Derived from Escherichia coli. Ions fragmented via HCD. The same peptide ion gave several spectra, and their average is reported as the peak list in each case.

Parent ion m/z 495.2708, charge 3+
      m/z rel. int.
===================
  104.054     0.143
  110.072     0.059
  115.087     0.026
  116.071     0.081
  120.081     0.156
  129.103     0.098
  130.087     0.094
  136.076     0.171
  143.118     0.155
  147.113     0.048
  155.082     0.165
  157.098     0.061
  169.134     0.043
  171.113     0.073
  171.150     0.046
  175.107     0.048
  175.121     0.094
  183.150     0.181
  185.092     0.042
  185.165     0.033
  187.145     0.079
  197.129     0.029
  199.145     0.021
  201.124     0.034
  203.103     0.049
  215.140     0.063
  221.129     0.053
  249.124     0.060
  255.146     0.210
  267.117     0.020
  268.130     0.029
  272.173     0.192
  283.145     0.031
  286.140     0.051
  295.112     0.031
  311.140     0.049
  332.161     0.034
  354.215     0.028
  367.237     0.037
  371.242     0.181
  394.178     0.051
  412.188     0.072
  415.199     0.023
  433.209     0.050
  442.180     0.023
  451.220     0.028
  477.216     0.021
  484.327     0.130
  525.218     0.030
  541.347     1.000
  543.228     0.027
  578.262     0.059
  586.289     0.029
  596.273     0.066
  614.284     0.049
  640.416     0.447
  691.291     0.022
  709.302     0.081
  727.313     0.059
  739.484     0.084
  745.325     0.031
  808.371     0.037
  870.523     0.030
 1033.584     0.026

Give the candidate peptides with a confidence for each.
TTTFYMVVGIVPR
ID confidence: 0.99
Next best: nothing close

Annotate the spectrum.
y5 (541.347), y6 (640.416), y2-NH3 (255.146), y2 (272.173), y3 (371.242), immonium Y (136.076), immonium F (120.081), int. GI-CO (143.118), immonium M (104.054), y4 (484.327), int. VG-CO (129.103), y1 (175.121), y7 (739.484), int. GI (171.113), int. TFY (412.188), b5-H2O (596.273), int. VG (157.098), int. TF (249.124), b6-H2O (727.313), int. TF-CO (221.129), b3-H2O (286.140), int. YMV (394.178), b4-H2O (433.209), b5 (614.284), b2 (203.103), int. FY (311.140), a2 (175.107), int. VV-CO (171.150), int. VP-CO (169.134), b2-H2O (185.092), int. GIVP (367.237), b6 (745.325), int. YM (295.112), int. FY-CO (283.145), y8 (870.523), int. VP (197.129), a5 (586.289), b4 (451.220), y3-NH3 (354.215), int. TFYM (543.228), y9 (1033.584), int. FYM (442.180), int. VV (199.145), int. YM-CO (267.117)

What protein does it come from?
Lipopolysaccharide export system ATP-binding protein LptB (lptB, P0A9V1), residues 43 to 55.

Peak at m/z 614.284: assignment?
m/z: 614.284 | Ion: b5 | Description: the first 5 residues (TTTFY), charge 1+